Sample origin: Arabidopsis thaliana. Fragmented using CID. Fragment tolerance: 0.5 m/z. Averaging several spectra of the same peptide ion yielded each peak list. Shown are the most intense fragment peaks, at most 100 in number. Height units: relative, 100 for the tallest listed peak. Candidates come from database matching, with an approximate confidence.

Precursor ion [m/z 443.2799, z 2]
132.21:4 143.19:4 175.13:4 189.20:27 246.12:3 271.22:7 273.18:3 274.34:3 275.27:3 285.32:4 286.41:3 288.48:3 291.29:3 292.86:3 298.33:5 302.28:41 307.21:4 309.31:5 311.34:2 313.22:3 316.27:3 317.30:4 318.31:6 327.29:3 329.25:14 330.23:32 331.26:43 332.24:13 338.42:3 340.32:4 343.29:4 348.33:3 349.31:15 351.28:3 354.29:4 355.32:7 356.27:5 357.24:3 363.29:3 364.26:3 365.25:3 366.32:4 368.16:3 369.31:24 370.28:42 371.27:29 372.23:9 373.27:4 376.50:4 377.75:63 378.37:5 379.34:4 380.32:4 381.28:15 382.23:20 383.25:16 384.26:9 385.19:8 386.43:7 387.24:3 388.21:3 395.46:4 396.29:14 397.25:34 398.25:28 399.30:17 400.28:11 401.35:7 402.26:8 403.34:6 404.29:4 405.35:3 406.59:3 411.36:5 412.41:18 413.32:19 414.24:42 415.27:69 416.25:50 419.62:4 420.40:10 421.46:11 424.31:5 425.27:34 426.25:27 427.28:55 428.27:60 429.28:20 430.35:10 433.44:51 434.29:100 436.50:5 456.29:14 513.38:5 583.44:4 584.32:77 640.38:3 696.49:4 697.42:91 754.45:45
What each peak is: 189.20 -> y2; 246.12 -> b1; 302.28 -> y3; 343.29 -> b2; 428.27 -> a3; 434.29 -> parent-H2O(2+); 456.29 -> b3; 513.38 -> b4; 584.32 -> b5; 640.38 -> y7; 697.42 -> b6; 754.45 -> b7
Call: (itraq4)-TPLGALGL
Probability correct: 99%
Cleavages seen: 7 of 7
Order not fixed by the main ion series: none